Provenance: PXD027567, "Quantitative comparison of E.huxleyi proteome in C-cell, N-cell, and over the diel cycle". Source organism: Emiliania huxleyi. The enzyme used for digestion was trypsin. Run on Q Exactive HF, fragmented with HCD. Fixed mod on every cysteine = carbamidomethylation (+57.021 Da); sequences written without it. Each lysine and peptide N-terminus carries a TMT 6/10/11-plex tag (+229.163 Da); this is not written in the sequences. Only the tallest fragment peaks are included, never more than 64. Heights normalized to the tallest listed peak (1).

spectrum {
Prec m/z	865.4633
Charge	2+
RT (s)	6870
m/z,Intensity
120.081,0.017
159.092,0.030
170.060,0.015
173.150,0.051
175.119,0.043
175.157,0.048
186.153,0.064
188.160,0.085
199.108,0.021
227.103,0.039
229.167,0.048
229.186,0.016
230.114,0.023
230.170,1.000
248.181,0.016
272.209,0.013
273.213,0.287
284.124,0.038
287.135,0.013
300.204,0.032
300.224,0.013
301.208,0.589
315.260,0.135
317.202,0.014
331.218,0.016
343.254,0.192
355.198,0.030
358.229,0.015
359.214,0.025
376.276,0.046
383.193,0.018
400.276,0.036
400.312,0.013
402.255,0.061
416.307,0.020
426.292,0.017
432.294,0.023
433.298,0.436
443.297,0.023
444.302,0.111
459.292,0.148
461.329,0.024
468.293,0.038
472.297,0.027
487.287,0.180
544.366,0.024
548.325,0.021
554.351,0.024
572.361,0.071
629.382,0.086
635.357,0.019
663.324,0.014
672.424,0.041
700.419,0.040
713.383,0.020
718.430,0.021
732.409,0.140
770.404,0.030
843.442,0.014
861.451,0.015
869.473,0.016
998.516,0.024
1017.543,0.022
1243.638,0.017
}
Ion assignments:
* 376.276 = y1+
* 433.298 = y2+
* 548.325 = y3+
* 635.357 = y4+
* 732.409 = y5+
* 861.451 = y6+
* 1017.543 = y8+
* 1243.638 = y10+
* 301.208 = b1+
* 487.287 = b2+
* 713.383 = b4+
* 770.404 = b5+
* 869.473 = b6+
* 998.516 = b7+
* 843.442 = y6-H2O+
* 273.213 = a1+
* 459.292 = a2+
* 199.108 = internal PE-CO
* 227.103 = internal PE
* 284.124 = internal PEG
* 383.193 = internal PEGV
* 159.092 = imm(W)
* 230.170 = intact tag
Rank 1: AWPEGVEPSDGK
Chance of being right: 99%
Chemical formula: C72[13C]8H122N16[15N]2O24; Calculated monoisotopic mass: 1728.9088 Da; Intensity explained: 66%; Organism: Emiliania huxleyi; Observed mass: 1728.912 Da